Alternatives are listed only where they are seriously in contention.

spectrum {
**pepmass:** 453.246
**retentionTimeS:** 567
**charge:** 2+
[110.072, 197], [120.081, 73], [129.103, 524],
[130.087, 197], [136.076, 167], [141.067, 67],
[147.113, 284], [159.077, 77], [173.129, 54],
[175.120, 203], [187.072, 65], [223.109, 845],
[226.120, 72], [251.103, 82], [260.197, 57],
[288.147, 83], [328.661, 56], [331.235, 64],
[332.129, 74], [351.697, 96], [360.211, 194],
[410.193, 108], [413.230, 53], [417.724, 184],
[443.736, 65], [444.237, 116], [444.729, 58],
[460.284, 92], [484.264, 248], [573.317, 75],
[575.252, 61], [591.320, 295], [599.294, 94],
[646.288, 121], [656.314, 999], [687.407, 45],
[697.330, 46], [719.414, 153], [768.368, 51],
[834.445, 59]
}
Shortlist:
  ADKMEALK, probability 0.99
Mods: none; Intensity explained: 42%; Bond coverage: 6 of 7; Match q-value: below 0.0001; Protein: Oxidoreductase, FAD/iron-sulfur cluster-binding domain protein (DVU_3071, Q726N5); Observed mass: 904.477 Da; Stretches of unproven order: M4-E5
Fragment ions:
- 147.113: y1
- 260.197: y2
- 331.235: y3
- 591.320: y5
- 719.414: y6
- 360.211: y6 2+
- 834.445: y7
- 417.724: y7 2+
- 187.072: b2
- 575.252: b5
- 646.288: b6
- 129.103: y1-H2O
- 130.087: y1-NH3
- 351.697: y6-NH3 2+
- 159.077: a2
- 444.237: parent-H2O 2+
- 444.729: parent-NH3 2+
- 332.129: MEA internal

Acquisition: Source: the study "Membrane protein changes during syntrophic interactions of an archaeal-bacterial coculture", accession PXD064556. The study covers Nitratidesulfovibrio vulgaris str. Hildenborough and Methanococcus maripaludis S2. The sample was digested using trypsin. How were the spectra acquired? On Orbitrap Exploris 480, using HCD.